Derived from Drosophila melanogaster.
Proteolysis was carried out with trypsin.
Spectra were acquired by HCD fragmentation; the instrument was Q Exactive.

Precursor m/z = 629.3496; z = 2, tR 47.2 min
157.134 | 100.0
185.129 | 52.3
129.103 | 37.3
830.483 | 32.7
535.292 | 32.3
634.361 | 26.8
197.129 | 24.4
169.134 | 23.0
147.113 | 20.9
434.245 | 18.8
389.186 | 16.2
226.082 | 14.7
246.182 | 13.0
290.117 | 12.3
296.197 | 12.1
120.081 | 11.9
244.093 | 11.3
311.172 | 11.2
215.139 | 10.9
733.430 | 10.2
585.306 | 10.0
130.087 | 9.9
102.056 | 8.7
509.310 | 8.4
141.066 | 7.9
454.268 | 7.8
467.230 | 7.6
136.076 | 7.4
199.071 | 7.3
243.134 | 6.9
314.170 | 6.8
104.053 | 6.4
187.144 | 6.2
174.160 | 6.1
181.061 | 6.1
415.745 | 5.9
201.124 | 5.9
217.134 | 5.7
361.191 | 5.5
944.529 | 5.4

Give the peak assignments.
- E immonium, 102.056
- M immonium, 104.053
- y1-H2O, 129.103
- y1-NH3, 130.087
- y1, 147.113
- a2, 157.134
- int PV-CO, 169.134
- b2, 185.129
- int PV, 197.129
- int VT, 201.124
- int LE-CO, 215.139
- int EN-H2O, 226.082
- int LE, 243.134
- int EN, 244.093
- y2, 246.182
- int TGM, 290.117
- int PVV, 296.197
- int NPV, 311.172
- b3, 314.170
- int VTGM, 389.186
- y8(2+), 415.745
- y4, 434.245
- int PVVTG, 454.268
- y5, 535.292
- int PVVTGM, 585.306
- y6, 634.361
- y7, 733.430
- y8, 830.483
- y9, 944.529

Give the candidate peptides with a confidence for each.
ALENPVVTGMVK, confident, 99%

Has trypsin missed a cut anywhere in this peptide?
The peptide contains none.

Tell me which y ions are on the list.
y1, y2, y4, y5, y6, y7, y8 and y9.

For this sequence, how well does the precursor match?
theoretical_mz=629.3472; error=+3.8 ppm.